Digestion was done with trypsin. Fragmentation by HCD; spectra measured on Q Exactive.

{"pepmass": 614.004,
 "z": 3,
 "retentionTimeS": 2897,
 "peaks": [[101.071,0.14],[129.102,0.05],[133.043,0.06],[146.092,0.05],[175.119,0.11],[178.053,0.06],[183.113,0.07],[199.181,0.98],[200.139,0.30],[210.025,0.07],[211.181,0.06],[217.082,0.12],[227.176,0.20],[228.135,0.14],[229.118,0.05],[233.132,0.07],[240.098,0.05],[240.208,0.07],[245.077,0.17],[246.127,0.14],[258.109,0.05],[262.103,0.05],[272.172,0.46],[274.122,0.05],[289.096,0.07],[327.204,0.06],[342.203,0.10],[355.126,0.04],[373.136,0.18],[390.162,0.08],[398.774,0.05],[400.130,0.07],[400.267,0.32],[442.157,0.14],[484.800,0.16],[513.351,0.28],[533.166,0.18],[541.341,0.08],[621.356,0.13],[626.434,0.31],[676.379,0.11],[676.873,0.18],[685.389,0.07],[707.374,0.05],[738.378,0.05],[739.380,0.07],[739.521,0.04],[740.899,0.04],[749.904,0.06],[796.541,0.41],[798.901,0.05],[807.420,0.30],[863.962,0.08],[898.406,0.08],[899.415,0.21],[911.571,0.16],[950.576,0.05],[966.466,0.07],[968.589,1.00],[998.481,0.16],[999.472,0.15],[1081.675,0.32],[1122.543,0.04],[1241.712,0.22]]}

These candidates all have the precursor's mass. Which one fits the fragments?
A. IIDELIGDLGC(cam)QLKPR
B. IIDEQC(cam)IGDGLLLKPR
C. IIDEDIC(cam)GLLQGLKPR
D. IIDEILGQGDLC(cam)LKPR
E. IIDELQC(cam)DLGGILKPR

Answer: B
The b and y ion matches total 10 for A, 21 for B, 10 for C, 10 for D and 13 for E.

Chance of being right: 0.99
Annotation:
Imm-Q 101.071
Imm-C(cam) 133.043
y1 175.119
a2 199.181
int. DE-CO 217.082
b2 227.176
int. ID 229.118
int. EQ-H2O 240.098
int. DE 245.077
int. C(cam)I-CO 246.127
int. EQ 258.109
y2 272.172
int. C(cam)I 274.122
int. QC(cam) 289.096
b3 342.203
int. DEQ-H2O 355.126
int. DEQ 373.136
y7^2 398.774
y3 400.267
y9^2 484.800
y4 513.351
int. DEQC(cam) 533.166
y10^2 541.341
y11^2 621.356
y5 626.434
y12-H2O^2 676.379
y12-NH3^2 676.873
y12^2 685.389
y6 739.521
y13-H2O^2 740.899
y13^2 749.904
y7 796.541
y14-NH3^2 798.901
y14^2 807.420
y15^2 863.962
y8 911.571
y9-H2O 950.576
y9 968.589
y10 1081.675
y11 1241.712